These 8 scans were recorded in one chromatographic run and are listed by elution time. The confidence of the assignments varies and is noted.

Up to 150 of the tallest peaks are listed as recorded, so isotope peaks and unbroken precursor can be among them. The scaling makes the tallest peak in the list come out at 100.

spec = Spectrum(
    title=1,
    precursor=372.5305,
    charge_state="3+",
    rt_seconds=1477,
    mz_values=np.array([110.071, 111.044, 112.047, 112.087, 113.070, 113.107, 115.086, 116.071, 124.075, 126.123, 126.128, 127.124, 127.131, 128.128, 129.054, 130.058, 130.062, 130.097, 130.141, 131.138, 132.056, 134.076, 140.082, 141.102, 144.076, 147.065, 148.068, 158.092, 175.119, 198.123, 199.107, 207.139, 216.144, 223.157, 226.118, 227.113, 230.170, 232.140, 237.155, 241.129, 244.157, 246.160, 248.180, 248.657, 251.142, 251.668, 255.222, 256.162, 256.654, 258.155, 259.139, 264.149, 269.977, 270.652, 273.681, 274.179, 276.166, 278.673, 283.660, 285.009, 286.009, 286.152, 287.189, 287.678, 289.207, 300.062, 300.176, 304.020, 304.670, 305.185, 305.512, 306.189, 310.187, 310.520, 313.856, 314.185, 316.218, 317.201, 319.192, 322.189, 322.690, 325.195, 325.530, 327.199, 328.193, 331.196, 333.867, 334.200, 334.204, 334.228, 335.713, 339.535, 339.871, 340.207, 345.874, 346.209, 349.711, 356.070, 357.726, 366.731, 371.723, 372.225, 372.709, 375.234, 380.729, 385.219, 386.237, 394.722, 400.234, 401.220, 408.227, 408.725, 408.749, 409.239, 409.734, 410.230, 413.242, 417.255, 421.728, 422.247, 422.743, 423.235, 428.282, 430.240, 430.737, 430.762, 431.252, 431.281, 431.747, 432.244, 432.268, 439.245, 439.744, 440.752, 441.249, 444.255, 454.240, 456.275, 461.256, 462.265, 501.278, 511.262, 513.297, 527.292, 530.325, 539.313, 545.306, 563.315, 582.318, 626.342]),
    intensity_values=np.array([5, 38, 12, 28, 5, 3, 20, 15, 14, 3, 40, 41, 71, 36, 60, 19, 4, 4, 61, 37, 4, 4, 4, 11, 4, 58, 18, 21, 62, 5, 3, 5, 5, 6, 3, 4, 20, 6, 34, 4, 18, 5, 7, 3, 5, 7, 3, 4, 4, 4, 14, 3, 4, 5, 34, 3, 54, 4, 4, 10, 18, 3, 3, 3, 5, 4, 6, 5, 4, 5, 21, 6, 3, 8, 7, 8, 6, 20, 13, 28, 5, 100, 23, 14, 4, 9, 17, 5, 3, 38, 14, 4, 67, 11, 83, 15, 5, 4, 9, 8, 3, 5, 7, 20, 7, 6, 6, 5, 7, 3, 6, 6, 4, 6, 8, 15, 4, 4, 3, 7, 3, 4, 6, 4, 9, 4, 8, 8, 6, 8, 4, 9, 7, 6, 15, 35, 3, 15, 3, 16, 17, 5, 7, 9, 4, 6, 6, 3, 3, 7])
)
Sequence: (tmt)-SRT(ph)SVTR (highly likely)
Assigned peaks:
112.087: imm. R-17
126.123: reporter
126.128: reporter
127.124: reporter
127.131: reporter
128.128: reporter
130.141: reporter
131.138: reporter
158.092: y(1)-17
175.119: y(1)
230.170: intact tag
237.155: b(2)^2
258.155: y(2)-18
259.139: y(2)-17
276.166: y(2)
278.673: b(3)-98^2
289.207: a(1)
317.201: b(1)
322.189: b(4)-98^2
322.690: b(4)-98^2 13C
339.871: precursor-98^3
340.207: precursor-98^3 13C
375.234: y(3)
422.247: b(6)-98^2
444.255: y(4)-18
456.275: b(2)-17
462.265: y(4)
545.306: y(5)-98

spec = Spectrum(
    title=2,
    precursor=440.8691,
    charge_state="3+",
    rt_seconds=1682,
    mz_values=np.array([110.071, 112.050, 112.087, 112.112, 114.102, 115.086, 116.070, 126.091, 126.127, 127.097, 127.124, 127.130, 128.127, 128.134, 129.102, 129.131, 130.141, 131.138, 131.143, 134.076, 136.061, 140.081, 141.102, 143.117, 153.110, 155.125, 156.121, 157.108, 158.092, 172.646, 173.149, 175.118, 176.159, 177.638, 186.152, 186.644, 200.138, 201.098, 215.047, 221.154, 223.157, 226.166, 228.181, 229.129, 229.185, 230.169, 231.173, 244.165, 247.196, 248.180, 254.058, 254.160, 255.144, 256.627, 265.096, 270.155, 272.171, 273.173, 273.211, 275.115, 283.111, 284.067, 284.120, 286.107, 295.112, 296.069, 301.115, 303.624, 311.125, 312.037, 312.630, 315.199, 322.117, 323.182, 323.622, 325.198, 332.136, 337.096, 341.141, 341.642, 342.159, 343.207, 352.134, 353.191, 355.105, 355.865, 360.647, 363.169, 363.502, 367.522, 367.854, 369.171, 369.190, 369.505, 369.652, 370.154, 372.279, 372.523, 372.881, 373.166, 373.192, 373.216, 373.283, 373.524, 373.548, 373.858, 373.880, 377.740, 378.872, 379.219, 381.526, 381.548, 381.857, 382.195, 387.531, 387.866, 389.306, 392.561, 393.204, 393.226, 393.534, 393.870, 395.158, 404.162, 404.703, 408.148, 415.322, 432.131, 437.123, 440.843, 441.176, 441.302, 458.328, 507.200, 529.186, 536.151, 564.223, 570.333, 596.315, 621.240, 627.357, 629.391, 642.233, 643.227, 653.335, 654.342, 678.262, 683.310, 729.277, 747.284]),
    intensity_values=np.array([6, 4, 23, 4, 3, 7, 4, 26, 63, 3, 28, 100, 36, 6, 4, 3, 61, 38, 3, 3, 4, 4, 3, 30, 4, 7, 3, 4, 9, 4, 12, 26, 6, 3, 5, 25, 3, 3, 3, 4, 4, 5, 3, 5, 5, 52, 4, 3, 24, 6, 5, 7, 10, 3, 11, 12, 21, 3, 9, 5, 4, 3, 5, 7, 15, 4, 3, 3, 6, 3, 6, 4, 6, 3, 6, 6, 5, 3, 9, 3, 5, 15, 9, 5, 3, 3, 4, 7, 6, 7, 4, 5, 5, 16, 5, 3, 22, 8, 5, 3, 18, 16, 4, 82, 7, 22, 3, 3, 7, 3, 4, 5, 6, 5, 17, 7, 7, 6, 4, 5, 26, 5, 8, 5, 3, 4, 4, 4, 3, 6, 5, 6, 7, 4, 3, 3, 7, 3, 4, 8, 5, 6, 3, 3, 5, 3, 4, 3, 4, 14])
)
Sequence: unassigned

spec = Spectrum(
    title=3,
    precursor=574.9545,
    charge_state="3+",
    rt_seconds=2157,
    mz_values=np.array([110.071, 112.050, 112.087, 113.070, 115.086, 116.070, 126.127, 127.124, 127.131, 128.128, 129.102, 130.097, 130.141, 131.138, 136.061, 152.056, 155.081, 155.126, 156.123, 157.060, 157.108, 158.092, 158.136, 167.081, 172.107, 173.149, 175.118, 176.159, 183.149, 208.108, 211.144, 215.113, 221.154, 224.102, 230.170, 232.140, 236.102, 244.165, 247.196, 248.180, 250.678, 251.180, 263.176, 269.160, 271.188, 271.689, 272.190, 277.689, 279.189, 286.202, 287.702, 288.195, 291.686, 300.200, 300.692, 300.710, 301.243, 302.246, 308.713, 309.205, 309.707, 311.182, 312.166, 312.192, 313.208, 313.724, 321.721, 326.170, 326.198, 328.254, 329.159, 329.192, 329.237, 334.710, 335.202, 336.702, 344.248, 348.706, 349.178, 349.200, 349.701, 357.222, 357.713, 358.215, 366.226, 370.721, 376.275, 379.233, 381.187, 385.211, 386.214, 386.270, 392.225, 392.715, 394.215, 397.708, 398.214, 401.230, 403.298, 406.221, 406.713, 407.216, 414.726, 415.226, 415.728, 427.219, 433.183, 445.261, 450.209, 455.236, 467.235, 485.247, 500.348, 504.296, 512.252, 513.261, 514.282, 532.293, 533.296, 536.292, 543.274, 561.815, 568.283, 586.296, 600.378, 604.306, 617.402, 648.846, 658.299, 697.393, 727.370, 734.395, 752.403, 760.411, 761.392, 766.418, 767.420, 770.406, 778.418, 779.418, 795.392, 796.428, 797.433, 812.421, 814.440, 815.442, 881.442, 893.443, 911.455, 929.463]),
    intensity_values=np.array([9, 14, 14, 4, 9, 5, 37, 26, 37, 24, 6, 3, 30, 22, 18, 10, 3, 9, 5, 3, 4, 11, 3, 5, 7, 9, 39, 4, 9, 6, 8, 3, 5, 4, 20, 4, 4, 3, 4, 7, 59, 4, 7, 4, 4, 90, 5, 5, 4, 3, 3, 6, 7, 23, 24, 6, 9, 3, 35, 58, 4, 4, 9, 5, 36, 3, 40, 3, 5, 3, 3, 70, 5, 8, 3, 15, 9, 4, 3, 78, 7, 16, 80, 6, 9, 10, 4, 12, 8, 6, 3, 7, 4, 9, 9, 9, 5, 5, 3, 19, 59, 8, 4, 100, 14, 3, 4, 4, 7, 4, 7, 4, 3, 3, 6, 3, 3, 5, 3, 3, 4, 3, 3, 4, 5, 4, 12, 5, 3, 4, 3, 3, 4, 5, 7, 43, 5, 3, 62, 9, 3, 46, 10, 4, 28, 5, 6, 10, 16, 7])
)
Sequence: unidentified

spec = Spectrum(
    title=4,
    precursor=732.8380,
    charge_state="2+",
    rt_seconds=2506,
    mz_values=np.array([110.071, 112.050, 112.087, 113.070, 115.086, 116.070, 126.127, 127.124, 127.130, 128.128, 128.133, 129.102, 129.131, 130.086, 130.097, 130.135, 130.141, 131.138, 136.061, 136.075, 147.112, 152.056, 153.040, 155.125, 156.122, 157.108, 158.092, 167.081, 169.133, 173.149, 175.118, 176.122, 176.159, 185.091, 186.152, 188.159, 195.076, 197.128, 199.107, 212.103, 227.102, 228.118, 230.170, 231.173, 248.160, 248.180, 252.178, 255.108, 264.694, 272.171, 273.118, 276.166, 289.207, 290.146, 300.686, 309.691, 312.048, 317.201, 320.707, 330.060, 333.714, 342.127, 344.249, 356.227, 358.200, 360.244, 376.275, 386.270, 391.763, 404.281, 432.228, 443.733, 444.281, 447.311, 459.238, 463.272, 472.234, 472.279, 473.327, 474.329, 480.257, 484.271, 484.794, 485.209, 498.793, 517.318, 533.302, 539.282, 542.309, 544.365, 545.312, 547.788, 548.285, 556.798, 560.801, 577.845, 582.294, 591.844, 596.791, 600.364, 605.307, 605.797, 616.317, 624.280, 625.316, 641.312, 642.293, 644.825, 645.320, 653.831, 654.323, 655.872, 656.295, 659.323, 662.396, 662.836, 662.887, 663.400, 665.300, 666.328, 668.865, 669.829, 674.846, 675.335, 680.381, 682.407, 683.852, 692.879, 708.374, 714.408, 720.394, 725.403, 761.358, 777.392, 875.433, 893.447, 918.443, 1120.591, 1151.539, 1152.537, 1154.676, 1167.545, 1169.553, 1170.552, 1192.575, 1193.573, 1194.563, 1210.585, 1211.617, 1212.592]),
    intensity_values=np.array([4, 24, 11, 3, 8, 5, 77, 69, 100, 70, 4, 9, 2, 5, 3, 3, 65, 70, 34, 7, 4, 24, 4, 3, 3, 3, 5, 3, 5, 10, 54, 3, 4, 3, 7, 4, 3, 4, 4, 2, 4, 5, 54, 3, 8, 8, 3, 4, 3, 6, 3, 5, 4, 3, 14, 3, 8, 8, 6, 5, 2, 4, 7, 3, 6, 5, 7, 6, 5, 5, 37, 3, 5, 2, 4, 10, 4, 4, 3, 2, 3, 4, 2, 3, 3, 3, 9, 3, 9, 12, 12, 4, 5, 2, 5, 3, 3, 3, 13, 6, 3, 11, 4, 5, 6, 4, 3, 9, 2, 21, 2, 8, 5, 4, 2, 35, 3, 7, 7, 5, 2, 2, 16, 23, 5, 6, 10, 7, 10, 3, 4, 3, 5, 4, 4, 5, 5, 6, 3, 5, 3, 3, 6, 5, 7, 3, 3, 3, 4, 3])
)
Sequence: (tmt)-SDLYSS(ph)GRDR (about even) or (tmt)-SDLYS(ph)SGRDR (about even)
Assigned peaks, assuming the first:
112.087: imm. R-17
126.127: reporter
127.124: reporter
127.130: reporter
128.128: reporter
128.133: reporter
129.131: reporter
130.135: reporter
130.141: reporter
131.138: reporter
136.075: imm. Y
157.108: y(1)-18
158.092: y(1)-17
175.118: y(1)
176.122: y(1) 13C
230.170: intact tag
231.173: intact tag 13C
273.118: y(2)-17
289.207: a(1)
290.146: y(2)
317.201: b(1)
432.228: b(2)
517.318: a(3)
539.282: b(8)-98^2
545.312: b(3)
596.791: b(9)-98^2
659.323: y(6)-98
680.381: a(4)
683.852: precursor-98^2
708.374: b(4)
777.392: b(5)-18
1192.575: b(9)-98
1193.573: b(9)-98 13C

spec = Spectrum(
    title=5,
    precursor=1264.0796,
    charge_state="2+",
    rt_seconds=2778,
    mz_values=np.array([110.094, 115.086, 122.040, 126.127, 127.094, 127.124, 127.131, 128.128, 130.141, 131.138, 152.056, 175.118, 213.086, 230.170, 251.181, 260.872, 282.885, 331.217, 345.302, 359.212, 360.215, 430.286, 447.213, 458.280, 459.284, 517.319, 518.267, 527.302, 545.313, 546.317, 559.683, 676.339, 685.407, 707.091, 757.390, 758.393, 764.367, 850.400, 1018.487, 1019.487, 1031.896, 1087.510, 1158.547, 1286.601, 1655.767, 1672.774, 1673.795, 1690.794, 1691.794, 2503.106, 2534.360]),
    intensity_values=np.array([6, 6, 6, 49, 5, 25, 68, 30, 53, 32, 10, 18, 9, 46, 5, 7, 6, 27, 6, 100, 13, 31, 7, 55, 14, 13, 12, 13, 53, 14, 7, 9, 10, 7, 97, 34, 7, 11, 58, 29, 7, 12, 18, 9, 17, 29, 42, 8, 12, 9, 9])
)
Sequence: (tmt)-EVSPDPSTTGAAS(ph)PASSSAGGSAAR (almost certain)
Assigned peaks:
126.127: reporter
127.124: reporter
127.131: reporter
128.128: reporter
130.141: reporter
131.138: reporter
175.118: y(1)
213.086: int(PD)
230.170: intact tag
331.217: a(1)
359.212: b(1)
360.215: b(1) 13C
430.286: a(2)
458.280: b(2)
459.284: b(2) 13C
517.319: a(3)
518.267: y(6)
527.302: b(3)-18
545.313: b(3)
546.317: b(3) 13C
676.339: y(8)
757.390: b(5)
758.393: b(5) 13C
850.400: y(10)
1018.487: y(12)
1019.487: y(12) 13C
1087.510: y(13)-98
1158.547: y(14)-98
1286.601: y(16)-98
1672.774: y(20)-98

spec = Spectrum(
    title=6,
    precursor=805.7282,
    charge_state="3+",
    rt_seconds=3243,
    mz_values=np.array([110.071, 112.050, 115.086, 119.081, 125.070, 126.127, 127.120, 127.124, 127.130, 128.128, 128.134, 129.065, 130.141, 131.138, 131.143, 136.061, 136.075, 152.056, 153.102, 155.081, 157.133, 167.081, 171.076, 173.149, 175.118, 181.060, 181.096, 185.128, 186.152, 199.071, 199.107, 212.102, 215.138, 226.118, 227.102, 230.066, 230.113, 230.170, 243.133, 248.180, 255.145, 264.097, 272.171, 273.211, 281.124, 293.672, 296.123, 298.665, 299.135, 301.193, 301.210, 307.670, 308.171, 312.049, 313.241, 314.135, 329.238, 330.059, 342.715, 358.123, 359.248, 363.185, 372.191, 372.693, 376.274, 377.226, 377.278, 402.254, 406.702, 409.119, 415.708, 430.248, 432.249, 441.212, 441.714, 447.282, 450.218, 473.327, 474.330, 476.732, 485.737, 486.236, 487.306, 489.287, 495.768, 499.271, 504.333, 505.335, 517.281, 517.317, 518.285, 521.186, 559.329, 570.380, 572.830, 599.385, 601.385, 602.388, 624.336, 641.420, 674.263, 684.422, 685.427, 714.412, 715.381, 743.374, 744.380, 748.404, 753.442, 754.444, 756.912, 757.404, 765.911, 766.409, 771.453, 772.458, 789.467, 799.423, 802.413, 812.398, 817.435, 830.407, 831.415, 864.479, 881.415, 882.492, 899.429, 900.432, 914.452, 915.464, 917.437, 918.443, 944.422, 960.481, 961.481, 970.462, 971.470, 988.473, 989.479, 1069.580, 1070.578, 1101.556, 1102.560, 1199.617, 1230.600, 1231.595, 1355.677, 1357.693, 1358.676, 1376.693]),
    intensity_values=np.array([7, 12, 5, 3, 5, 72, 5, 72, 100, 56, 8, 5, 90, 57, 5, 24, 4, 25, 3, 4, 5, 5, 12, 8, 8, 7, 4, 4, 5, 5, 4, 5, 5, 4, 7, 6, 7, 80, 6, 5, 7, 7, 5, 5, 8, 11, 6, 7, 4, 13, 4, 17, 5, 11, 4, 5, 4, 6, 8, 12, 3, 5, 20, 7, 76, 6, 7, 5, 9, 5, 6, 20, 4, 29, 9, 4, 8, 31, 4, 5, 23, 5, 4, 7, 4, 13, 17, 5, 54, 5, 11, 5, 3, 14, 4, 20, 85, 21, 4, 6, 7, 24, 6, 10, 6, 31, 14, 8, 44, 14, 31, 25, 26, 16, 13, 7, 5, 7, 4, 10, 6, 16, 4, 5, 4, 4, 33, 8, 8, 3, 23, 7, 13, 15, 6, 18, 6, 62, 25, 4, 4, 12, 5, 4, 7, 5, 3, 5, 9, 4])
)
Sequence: (tmt)-AESPESSAIESTQST(ph)PQK(tmt) (highly likely)
Assigned peaks:
126.127: reporter
127.120: reporter
127.124: reporter
127.130: reporter
128.128: reporter
128.134: reporter
130.141: reporter
131.138: reporter
131.143: reporter
157.133: int(AI-28)
185.128: int(AI)
199.107: int(PE-28)
212.102: int(TQ-18)
215.138: int(IE-28)
226.118: int(PQ)
227.102: int(PE)
230.113: int(TQ)
230.170: intact tag
243.133: int(IE)
273.211: a(1)
296.123: int(ESP-18)
301.193: y(3)^2
314.135: int(ESP)
342.715: y(4)-98^2
359.248: y(1)-17
376.274: y(1)
377.278: y(1) 13C
402.254: a(2)
430.248: b(2)
487.306: y(2)-17
489.287: a(3)
499.271: b(3)-18
504.333: y(2)
505.335: y(2) 13C
517.281: b(3)
518.285: b(3) 13C
601.385: y(3)
602.388: y(3) 13C
684.422: y(4)-98
685.427: y(4)-98 13C
715.381: a(5)
743.374: b(5)
744.380: b(5) 13C
771.453: y(5)-98
772.458: y(5)-98 13C
802.413: a(6)
812.398: b(6)-18
830.407: b(6)
831.415: b(6) 13C
899.429: b(7)-18
900.432: b(7)-18 13C
917.437: b(7)
918.443: b(7) 13C
960.481: a(8)
961.481: a(8) 13C
970.462: b(8)-18
971.470: b(8)-18 13C
988.473: b(8)
989.479: b(8) 13C
1101.556: b(9)
1102.560: b(9) 13C
1230.600: b(10)
1231.595: b(10) 13C

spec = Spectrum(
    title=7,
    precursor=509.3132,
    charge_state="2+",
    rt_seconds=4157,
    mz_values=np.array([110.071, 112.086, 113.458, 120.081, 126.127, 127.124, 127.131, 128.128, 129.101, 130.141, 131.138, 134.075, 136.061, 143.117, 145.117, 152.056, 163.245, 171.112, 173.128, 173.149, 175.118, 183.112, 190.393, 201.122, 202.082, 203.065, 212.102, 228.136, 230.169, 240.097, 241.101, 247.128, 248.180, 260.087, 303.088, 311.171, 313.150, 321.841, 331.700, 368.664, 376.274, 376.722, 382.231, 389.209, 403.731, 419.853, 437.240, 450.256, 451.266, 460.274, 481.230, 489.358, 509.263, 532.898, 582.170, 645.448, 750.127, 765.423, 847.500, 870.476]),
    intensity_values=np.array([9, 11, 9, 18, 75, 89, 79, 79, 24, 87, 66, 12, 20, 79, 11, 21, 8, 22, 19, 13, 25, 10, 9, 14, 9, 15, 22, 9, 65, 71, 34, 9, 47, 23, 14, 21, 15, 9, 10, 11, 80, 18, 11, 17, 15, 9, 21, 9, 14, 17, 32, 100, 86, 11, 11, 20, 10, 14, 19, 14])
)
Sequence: unassigned

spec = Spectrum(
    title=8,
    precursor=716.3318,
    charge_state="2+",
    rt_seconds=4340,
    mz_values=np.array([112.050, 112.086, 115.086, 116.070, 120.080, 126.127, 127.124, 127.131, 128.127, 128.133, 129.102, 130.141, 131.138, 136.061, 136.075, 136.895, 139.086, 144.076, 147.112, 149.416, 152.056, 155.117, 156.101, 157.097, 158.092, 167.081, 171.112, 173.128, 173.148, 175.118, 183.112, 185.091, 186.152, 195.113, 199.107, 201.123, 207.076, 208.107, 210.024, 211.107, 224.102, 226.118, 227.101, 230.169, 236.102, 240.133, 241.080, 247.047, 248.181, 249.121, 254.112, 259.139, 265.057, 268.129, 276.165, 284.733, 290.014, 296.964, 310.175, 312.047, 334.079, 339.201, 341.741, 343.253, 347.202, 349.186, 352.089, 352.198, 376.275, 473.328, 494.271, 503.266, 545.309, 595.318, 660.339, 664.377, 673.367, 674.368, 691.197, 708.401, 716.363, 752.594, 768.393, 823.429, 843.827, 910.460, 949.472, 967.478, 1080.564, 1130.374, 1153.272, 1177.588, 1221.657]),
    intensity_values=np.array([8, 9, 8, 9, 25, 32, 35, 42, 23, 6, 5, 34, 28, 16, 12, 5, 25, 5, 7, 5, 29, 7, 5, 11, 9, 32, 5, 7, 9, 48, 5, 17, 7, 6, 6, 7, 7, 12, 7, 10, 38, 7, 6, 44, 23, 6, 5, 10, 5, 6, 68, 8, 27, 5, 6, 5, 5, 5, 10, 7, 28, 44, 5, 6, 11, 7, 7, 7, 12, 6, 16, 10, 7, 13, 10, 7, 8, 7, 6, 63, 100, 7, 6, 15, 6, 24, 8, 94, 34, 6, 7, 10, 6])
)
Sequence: not identified

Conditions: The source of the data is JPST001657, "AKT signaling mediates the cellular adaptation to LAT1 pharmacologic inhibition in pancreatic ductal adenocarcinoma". Sampled organism(s): Homo sapiens. Peptides were generated by digestion with trypsin. MS/MS acquired on Q Exactive.